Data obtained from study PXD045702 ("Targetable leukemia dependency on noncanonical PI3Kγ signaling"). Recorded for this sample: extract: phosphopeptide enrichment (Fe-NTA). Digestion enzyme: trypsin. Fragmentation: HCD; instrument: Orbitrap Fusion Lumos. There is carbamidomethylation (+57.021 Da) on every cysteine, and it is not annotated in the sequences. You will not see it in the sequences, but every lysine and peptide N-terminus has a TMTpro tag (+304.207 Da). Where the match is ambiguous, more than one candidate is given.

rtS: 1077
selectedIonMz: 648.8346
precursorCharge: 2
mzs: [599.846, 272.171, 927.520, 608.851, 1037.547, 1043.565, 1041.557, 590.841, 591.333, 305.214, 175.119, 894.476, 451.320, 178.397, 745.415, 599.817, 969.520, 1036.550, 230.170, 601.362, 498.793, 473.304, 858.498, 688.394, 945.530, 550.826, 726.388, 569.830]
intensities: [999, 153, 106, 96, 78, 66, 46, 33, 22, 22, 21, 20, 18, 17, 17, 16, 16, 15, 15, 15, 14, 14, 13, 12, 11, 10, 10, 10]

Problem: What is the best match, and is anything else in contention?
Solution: PAGASGLS[+79.9663]PR
Certainty: very high

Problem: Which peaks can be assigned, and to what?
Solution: y1+ = 175.119, y2+ = 272.171, intact tag = 305.214, b2+ = 473.304, precursor-H3PO4++ = 599.846, b4+ = 601.362, b5+ = 688.394, y8-H3PO4+ = 726.388, b6+ = 745.415, b7+ = 858.498, b8-H3PO4+ = 927.520

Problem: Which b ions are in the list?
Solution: b2, b4, b5, b6 and b7.

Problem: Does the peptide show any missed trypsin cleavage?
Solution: None present.

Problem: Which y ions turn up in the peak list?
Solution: y1 and y2.